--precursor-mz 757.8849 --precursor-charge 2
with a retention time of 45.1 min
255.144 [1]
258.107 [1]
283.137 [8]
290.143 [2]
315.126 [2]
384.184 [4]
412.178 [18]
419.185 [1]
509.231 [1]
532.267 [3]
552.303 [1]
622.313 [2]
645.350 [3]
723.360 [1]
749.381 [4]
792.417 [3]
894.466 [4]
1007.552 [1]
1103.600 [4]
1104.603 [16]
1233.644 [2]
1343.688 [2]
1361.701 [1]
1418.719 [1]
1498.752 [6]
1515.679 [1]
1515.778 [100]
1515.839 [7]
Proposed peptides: {"PGQEPITFLLEDR": "near certain, 99%"}
Mods: none
Molecular formula: C68H107N17O22
Calculated mass: 1513.7777 Da
Share of listed intensity explained: 30%
Bonds covered: 9 of 12
Source protein: Laccase BP76 (A0A0S3AND7)
Precursor neutral mass: 1513.755 Da
Cleavage: one end was not made by the enzyme
Peak identities:
- 290.14: y2
- 419.19: y3
- 532.27: y4
- 645.35: y5
- 792.42: y6
- 1103.60: y9
- 552.30: y9^2
- 283.14: b3
- 412.18: b4
- 509.23: b5
- 622.31: b6
- 723.36: b7
- 255.14: a3
- 384.18: a4
- 749.38: p-17^2
- 315.13: internal GQE

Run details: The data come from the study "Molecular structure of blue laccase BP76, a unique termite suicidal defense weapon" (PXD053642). The specimen is from Neocapritermes taracua. The study determines the structure of the native blue laccase BP76 that termite workers store externally for suicidal colony defence. A single LC-MS/MS run of digested purified protein was used to characterise the modification product of a K189–C292 crosslink and to confirm suspected sequence mutations. Conditions of this sample: material: purified blue laccase BP76 protein; extract: LysC and trypsin digest. The protease used was trypsin. Measurements were performed with timsTOF SCP as the instrument.